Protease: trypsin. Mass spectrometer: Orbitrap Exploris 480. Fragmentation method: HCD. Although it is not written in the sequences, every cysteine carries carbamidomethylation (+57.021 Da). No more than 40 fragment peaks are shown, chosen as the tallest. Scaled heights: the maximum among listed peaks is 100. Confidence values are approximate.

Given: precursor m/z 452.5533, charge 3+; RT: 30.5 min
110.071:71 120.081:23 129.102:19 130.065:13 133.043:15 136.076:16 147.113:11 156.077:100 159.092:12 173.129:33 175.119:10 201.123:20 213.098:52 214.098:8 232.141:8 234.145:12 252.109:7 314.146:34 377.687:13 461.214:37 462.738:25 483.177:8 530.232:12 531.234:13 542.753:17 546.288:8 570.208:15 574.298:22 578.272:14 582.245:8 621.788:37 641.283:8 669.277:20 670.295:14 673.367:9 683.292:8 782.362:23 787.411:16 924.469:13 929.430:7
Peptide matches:
#1 LSACHNVLFTGH, secure, 99%
PTMs: only the fixed ones; Chemical formula: C59H90N18O17S; Monoisotopic mass: 1354.6452 Da; Error: -5.3 ppm; Share of listed intensity explained: 72%; Backbone bonds with an ion: 11 of 11; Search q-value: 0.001; Peptide ends: one end was not made by the enzyme; Order not fixed by the main ion series: none
Annotated peaks:
- 156.08: y1
- 110.07: imm. H
- 213.10: y2
- 621.79: y11(2+)
- 461.21: y4
- 314.15: y3
- 173.13: a2
- 462.74: y8(2+)
- 120.08: imm. F
- 782.36: b7
- 574.30: y5
- 201.12: b2
- 542.75: y9(2+)
- 787.41: y7
- 133.04: imm. C(cam)
- 578.27: y10(2+)
- 924.47: y8
- 673.37: y6
- 483.18: int(ACHN)
- 683.29: b6
- 252.11: int(HN)